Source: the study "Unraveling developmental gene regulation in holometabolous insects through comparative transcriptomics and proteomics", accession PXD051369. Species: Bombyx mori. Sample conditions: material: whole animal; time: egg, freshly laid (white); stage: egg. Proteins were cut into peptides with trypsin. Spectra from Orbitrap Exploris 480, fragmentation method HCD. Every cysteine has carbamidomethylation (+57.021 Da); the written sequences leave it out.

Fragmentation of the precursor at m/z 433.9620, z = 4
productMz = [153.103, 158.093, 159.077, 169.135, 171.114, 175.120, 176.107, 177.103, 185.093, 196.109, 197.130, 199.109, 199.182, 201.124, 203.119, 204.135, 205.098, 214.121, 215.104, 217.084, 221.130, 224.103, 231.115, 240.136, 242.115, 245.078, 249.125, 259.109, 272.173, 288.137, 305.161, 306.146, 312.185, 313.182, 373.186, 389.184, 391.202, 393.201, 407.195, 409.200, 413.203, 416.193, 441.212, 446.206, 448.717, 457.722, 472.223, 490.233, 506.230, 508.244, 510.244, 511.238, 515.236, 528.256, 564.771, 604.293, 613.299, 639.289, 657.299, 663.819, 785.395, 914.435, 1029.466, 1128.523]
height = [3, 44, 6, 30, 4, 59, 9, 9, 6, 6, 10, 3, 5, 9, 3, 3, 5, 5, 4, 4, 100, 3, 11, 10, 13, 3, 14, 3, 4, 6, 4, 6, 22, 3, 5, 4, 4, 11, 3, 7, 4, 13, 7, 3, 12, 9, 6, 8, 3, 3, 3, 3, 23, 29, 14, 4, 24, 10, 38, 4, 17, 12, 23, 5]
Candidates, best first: {"TFGTTPVDEKESEHR": "firm"}
Modifications: none
Chemical formula: C73H113N21O28
Theoretical neutral mass: 1731.8064 Da
Matched intensity: 79%
Bond coverage: 11 of 14
Residues whose order the peaks leave open: T1-F2, S12-H14
Interpreted peaks: 175.120 (y1); 528.256 (y4); 657.299 (y5); 785.395 (y6); 393.201 (y6^2); 914.435 (y7); 457.722 (y7^2); 1029.466 (y8); 515.236 (y8^2); 564.771 (y9^2); 613.299 (y10^2); 409.200 (y10^3); 663.819 (y11^2); 249.125 (b2); 306.146 (b3); 407.195 (b4); 508.244 (b5); 158.093 (y1-17); 510.244 (y4-18); 639.289 (y5-18); 448.717 (y7-18^2); 506.230 (y8-18^2); 604.293 (y10-18^2); 231.115 (b2-18); 288.137 (b3-18); 389.184 (b4-18); 490.233 (b5-18); 221.130 (a2); 159.077 (GT internal); 169.135 (PV-28 internal); 171.114 (TP-28 internal); 177.103 (FG-28 internal); 197.130 (PV internal); 199.109 (TP internal); 205.098 (FG internal); 215.104 (VD internal); 217.084 (ES internal); 245.078 (DE internal); 413.203 (TPVD internal)